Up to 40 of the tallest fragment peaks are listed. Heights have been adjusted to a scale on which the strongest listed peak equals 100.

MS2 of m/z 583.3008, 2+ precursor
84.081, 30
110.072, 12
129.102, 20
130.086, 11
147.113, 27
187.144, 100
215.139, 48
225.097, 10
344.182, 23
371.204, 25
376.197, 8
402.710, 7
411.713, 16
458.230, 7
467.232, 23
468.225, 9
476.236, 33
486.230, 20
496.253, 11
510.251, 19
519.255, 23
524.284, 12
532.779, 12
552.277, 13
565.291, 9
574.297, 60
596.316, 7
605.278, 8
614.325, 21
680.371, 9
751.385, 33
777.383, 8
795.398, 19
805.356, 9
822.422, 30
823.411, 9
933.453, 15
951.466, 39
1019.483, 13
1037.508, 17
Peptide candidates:
1) TLEAHKDSHK (99%)
PTMs: none | Calculated mass: 1164.5887 Da | Matched intensity: 89% | Order not fixed by the main ion series: S8-H9
Ion assignments: 84.081 -> immonium K-17 | 110.072 -> immonium H | 129.102 -> y1-18 | 130.086 -> y1-17 | 147.113 -> y1 | 187.144 -> a2 | 215.139 -> b2 | 225.097 -> internal SH | 344.182 -> b3 | 371.204 -> y3 | 376.197 -> y6^2 | 402.710 -> y7-18^2 | 411.713 -> y7^2 | 467.232 -> y8-18^2 | 468.225 -> y4-18 | 476.236 -> y8^2 | 486.230 -> y4 | 510.251 -> b9^2 | 524.284 -> a5 | 532.779 -> y9^2 | 552.277 -> b5 | 574.297 -> prec-18^2 | 596.316 -> y5-18 | 614.325 -> y5 | 680.371 -> b6 | 751.385 -> y6 | 777.383 -> b7-18 | 795.398 -> b7 | 822.422 -> y7 | 933.453 -> y8-18 | 951.466 -> y8 | 1019.483 -> b9

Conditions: The sample derives from Homo sapiens. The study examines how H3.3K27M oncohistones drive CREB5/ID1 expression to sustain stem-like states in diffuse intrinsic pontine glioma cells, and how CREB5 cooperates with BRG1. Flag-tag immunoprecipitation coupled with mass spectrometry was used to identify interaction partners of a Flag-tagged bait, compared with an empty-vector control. Sample details: material: anti-Flag immunoprecipitate from whole-cell lysate; extract: Flag affinity pull-down, SDS-PAGE gel bands. Proteolytic enzyme: trypsin. Tandem mass spectra were obtained on Q Exactive HF by means of HCD fragmentation.